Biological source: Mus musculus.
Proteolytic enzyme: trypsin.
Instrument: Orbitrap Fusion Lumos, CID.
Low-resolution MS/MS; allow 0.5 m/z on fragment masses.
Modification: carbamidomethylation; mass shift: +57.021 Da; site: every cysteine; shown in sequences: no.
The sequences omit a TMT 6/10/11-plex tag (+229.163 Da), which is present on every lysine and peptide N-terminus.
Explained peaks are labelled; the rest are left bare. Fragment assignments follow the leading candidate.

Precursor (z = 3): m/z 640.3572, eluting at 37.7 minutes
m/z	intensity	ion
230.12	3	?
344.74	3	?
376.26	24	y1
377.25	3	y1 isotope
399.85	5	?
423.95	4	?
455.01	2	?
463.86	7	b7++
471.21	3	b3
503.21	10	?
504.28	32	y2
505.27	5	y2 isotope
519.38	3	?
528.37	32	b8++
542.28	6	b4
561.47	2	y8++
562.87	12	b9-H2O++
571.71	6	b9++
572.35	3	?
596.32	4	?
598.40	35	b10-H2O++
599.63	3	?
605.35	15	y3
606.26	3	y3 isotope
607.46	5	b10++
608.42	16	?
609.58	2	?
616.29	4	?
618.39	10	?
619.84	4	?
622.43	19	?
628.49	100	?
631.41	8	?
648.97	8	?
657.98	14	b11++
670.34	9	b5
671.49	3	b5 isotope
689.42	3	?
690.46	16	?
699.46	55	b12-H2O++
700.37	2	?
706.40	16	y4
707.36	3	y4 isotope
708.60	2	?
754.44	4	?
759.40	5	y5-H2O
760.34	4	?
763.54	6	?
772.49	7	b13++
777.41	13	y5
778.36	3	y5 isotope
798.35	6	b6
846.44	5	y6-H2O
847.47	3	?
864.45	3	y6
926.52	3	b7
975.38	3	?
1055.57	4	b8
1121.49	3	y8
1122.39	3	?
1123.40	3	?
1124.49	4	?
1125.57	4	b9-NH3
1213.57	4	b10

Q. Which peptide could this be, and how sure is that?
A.
1. AVAAQQQESATTQK, probability 99%

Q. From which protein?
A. Short-wave-sensitive opsin 1 (Opn1sw, P51491), residues 227 to 240.

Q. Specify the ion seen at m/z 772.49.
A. m/z: 772.49 | Ion: b13++ | Description: the first 13 residues (AVAAQQQESATTQ), charge 2+

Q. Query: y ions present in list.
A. y1, y2, y3, y4, y5, y6 and y8.